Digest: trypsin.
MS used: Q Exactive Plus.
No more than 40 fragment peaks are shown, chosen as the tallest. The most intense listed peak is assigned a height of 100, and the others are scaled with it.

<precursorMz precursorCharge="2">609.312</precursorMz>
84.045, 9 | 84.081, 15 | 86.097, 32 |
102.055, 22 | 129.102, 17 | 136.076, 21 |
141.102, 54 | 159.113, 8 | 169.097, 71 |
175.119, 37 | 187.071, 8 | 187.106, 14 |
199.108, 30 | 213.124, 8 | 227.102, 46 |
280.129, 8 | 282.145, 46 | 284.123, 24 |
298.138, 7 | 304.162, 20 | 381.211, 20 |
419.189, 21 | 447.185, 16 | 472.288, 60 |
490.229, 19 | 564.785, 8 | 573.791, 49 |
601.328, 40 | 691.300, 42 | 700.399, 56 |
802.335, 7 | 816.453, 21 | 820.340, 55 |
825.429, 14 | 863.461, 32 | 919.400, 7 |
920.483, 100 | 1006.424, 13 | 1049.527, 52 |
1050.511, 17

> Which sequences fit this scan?
  APEGYVEPTVR, firm

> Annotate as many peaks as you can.
175.12 is y1, 472.29 is y4, 601.33 is y5, 700.40 is y6, 863.46 is y7, 920.48 is y8, 1049.53 is y9, 573.79 is y10^2, 169.10 is b2, 298.14 is b3, 564.79 is y10-18^2, 280.13 is b3-18, 141.10 is a2, 187.07 is internal-EG, 199.11 is internal-PT, 227.10 is internal-PE, 284.12 is internal-PEG, 447.19 is internal-PEGY, 84.05 is immonium E-18, 102.06 is immonium E, 136.08 is immonium Y

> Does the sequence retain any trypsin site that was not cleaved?
No site was missed.

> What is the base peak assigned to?
The ion y8 gives the peak at m/z 920.483; it corresponds to the last 8 residues (GYVEPTVR), charge 1+.

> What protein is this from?
Ubiquitin fusion degradation protein UFD1CY (TGGT1_270530, S7V405), residues 193 to 203.